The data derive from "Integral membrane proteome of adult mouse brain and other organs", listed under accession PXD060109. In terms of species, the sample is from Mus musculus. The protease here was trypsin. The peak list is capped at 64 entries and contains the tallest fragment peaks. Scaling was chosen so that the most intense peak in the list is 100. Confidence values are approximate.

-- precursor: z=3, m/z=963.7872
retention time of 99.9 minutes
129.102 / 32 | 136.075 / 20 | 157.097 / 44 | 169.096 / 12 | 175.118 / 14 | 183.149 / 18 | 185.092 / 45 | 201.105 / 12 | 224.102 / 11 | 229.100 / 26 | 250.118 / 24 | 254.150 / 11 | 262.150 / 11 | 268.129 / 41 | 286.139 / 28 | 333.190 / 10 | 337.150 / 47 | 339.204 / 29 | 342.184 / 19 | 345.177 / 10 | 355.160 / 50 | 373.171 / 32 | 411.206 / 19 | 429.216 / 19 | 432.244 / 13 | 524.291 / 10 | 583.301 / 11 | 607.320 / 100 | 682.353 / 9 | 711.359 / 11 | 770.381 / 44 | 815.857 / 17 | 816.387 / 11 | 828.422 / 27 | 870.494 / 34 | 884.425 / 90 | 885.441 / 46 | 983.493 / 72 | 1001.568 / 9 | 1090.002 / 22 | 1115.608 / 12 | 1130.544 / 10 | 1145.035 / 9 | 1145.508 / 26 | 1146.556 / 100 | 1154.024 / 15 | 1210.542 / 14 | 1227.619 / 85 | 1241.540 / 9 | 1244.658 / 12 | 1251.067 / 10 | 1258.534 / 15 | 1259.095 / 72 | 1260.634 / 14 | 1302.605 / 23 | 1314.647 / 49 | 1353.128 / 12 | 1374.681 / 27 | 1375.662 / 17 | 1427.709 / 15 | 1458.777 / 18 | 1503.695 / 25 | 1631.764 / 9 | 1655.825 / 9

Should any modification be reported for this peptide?
The answer is no.

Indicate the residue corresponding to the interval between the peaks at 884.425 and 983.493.
Subtraction gives 99.068, which matches the residue mass of valine (V) (99.068).

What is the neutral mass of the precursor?
The expression (m/z − 1.00728) × 3 evaluates to 2888.340 Da.

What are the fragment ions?
175.118 is y1, 262.150 is y2, 607.320 is y5, 770.381 is y6, 884.425 is y7, 983.493 is y8, 1146.556 is y9, 1374.681 is y11, 1503.695 is y12, 1090.002 is y18(2+), 1154.024 is y19(2+), 1259.095 is y21(2+), 1302.605 is y22(2+), 1353.128 is y23(2+), 185.092 is b2, 286.139 is b3, 373.171 is b4, 583.301 is b6, 711.359 is b7, 1258.534 is b12, 815.857 is b15(2+), 1145.508 is y19-NH3(2+), 268.129 is b3-H2O, 355.160 is b4-H2O, 157.097 is a2, 345.177 is a4, 339.204 is PIQ internal, 136.075 is Y immonium

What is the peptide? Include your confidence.
1. SPTSPIQSTDDEKEDIYVNYPTFSR (near certain, 99%)